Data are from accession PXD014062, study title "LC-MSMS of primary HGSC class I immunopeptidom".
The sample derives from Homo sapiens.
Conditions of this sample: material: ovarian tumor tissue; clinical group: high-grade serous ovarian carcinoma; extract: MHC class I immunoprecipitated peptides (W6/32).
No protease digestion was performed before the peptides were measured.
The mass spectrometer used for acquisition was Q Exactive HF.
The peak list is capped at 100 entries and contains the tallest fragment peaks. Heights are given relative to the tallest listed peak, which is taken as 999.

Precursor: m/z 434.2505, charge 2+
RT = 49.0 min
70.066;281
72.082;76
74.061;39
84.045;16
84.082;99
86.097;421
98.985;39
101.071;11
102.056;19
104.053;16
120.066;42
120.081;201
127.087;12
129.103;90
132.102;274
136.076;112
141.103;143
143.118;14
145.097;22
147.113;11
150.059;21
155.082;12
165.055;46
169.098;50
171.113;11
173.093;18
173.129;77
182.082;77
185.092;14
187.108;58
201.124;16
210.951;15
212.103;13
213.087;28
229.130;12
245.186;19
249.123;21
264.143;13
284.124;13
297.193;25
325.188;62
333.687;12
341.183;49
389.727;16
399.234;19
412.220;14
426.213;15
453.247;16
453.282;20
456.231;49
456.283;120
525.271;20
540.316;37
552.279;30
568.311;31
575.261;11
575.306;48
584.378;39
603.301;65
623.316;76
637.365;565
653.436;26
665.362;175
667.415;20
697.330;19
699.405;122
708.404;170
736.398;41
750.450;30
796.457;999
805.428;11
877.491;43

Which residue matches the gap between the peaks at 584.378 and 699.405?
A difference of 115.027 is observed; it matches aspartate (D), residue mass 115.027.

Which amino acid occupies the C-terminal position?
L/I = leucine or isoleucine.

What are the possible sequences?
APDKPGGIL
Confidence: 0.99

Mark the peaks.
y1 132.102
y2 245.186
y5 456.283
y6 584.378
y7 699.405
y8 796.457
b2 169.098
b3 284.124
b4 412.220
b7 623.316
b8 736.398
y8-18^2 389.727
a2 141.103
a8 708.404
PG-28 internal 127.087
GI-28 internal 143.118
PG internal 155.082
GI internal 171.113
PD-28 internal 185.092
PGG internal 212.103
PD internal 213.087
PGGI internal 325.188
PDK internal 341.183
PDKPGG internal 552.279
immonium P 70.066
immonium K-17 84.082
immonium L/I 86.097

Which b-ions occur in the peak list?
b2, b3, b4, b7 and b8.

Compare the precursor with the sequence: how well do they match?
Calc. m/z 434.2504, error +0.3 ppm.

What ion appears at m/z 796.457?
The peak at m/z 796.457 is the ion y8, which here means the last 8 residues (PDKPGGIL), charge 1+.